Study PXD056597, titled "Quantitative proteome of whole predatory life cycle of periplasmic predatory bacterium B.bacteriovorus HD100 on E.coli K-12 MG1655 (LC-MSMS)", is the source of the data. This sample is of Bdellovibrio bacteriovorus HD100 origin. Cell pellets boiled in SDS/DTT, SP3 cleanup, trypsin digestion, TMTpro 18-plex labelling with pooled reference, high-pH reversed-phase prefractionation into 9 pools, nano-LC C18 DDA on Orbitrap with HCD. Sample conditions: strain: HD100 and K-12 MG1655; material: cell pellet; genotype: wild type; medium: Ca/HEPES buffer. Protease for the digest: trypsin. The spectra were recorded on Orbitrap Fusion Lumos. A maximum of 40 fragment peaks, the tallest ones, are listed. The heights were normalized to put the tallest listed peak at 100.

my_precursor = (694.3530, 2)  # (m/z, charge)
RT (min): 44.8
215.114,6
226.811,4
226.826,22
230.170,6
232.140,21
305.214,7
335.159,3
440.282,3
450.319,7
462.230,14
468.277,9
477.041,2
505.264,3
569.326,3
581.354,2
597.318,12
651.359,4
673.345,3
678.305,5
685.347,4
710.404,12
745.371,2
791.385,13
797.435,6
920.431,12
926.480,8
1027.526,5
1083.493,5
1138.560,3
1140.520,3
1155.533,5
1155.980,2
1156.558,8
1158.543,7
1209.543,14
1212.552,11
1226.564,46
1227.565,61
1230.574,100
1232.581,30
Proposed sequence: (+304.21)-YELSETEGR
P(correct): 0.99
Modifications: a TMTpro tag on the N-terminus
Chemical formula: C53[13C]7H95N13[15N]2O22
Bonds covered: 7 of 8
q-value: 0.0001
Order taken from the database: G8-R9
Labelled peaks: 232.140 y2; 462.230 y4; 791.385 y7; 597.318 b2; 710.404 b3; 920.431 y8; 468.277 b1; 1156.558 b7; 926.480 b5; 305.214 whole tag; 797.435 b4; 215.114 y2-NH3; 1027.526 b6; 678.305 y6; 685.347 prec-H2O²⁺; 440.282 a1; 569.326 a2; 1138.560 b7-H2O